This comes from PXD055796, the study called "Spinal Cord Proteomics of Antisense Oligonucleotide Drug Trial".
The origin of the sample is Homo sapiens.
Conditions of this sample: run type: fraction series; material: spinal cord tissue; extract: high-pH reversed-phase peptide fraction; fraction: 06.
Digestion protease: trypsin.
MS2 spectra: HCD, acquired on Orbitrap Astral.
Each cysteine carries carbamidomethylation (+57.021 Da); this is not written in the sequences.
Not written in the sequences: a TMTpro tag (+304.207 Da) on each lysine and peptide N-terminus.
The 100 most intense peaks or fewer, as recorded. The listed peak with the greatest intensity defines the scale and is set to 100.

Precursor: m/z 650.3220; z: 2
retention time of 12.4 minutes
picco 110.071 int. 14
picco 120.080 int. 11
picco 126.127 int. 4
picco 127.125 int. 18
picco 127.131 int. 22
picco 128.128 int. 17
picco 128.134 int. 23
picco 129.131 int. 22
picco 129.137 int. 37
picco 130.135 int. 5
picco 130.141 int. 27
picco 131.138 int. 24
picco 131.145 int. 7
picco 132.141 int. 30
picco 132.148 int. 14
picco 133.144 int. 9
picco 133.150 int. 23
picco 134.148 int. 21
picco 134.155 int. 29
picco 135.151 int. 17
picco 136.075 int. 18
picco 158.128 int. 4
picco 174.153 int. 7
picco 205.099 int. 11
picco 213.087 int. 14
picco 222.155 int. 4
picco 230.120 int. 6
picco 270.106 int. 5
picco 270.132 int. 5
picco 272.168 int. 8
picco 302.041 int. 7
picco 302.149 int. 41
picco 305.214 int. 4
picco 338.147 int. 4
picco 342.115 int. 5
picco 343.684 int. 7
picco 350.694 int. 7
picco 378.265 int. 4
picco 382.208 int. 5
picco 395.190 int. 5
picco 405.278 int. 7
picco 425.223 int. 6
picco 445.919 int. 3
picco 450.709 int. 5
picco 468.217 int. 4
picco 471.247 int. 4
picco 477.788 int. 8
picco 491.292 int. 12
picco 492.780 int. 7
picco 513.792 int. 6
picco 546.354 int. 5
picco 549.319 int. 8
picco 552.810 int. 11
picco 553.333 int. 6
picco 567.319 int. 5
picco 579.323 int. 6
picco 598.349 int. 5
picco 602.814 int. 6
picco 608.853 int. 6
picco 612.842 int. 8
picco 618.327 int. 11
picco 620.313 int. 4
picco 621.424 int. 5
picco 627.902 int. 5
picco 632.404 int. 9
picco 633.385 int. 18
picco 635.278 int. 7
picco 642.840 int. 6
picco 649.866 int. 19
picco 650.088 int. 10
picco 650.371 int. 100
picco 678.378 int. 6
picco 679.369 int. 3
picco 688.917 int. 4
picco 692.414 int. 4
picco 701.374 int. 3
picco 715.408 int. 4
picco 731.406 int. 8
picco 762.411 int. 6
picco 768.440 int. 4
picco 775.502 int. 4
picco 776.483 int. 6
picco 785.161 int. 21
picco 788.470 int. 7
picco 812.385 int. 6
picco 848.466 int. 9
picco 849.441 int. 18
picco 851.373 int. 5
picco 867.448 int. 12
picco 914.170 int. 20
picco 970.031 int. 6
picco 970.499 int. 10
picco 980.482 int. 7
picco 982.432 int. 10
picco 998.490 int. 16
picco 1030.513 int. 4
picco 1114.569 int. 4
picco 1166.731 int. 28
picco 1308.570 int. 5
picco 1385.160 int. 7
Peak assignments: y1 = 205.099, y2 = 302.149, b1 = 491.292, b3 = 679.369, b5 = 867.448, b6 = 998.490, b4-H2O = 762.411, b5-H2O = 849.441, b6-H2O = 980.482, a6 = 970.499, tag ion = 305.214, tag reporter = 126.127, tag reporter = 127.125, tag reporter = 127.131, tag reporter = 128.128, tag reporter = 128.134, tag reporter = 129.131, tag reporter = 129.137, tag reporter = 130.135, tag reporter = 130.141, tag reporter = 131.138, tag reporter = 131.145, tag reporter = 132.141, tag reporter = 132.148, tag reporter = 133.144, tag reporter = 133.150, tag reporter = 134.148, tag reporter = 134.155, tag reporter = 135.151
Peptide candidates:
1. WTSTSMPW, probability 99%
Mods: only the fixed ones; Chemical formula: C54[13C]7H87N11[15N]2O16S; Monoisotopic mass: 1298.6290 Da; Share of listed intensity explained: 44%; Cleavages seen: 5 of 7; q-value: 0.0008; Protein: Isoaspartyl peptidase/L-asparaginase (ASRGL1, Q7L266); Location: 278-285; Protein's organism: Homo sapiens; Termini: one end was not made by the enzyme; Order not fixed by the main ion series: T2-S3, T4-S5